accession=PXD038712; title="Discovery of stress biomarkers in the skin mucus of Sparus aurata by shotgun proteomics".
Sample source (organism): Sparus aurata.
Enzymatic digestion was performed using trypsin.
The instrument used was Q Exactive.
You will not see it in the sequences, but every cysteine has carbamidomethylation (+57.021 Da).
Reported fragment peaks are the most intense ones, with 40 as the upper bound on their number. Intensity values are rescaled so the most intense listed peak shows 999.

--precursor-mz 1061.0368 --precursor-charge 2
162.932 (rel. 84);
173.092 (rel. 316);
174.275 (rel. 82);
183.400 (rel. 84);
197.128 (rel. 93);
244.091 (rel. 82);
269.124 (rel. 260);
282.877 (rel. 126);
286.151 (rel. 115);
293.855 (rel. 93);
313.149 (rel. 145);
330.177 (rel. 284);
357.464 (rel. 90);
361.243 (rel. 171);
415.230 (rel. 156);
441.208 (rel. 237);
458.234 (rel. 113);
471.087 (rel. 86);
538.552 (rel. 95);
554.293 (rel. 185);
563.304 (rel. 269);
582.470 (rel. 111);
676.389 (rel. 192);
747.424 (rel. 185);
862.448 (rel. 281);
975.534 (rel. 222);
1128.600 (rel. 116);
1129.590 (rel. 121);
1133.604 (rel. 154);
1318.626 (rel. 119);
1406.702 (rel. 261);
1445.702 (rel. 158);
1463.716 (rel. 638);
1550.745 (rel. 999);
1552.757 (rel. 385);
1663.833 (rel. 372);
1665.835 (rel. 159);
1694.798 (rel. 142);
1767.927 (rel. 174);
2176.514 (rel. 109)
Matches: {"TAR(+0.98)QLSGGTDSALDALSDTLK": 0.90}
Theoretical neutral mass: 2120.0597 Da | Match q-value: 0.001 | Protein: Calpastatin (cast, A0A671UB59) | Taxon: Sparus aurata
Labelled peaks:
162.932 (rel. 84) ?;
173.092 (rel. 316) b2;
174.275 (rel. 82) ?;
183.400 (rel. 84) ?;
197.128 (rel. 93) ?;
244.091 (rel. 82) ?;
269.124 (rel. 260) ?;
282.877 (rel. 126) ?;
286.151 (rel. 115) int(R(+0.98)Q);
293.855 (rel. 93) ?;
313.149 (rel. 145) b3-NH3;
330.177 (rel. 284) b3;
357.464 (rel. 90) ?;
361.243 (rel. 171) y3;
415.230 (rel. 156) ?;
441.208 (rel. 237) b4-NH3;
458.234 (rel. 113) b4;
471.087 (rel. 86) ?;
538.552 (rel. 95) ?;
554.293 (rel. 185) b5-NH3;
563.304 (rel. 269) y5;
582.470 (rel. 111) ?;
676.389 (rel. 192) y6;
747.424 (rel. 185) y7;
862.448 (rel. 281) y8;
975.534 (rel. 222) y9;
1128.600 (rel. 116) ?;
1129.590 (rel. 121) ?;
1133.604 (rel. 154) y11;
1318.626 (rel. 119) ?;
1406.702 (rel. 261) y14;
1445.702 (rel. 158) b15;
1463.716 (rel. 638) y15;
1550.745 (rel. 999) y16;
1552.757 (rel. 385) ?;
1663.833 (rel. 372) y17;
1665.835 (rel. 159) ?;
1694.798 (rel. 142) ?;
1767.927 (rel. 174) ?;
2176.514 (rel. 109) ?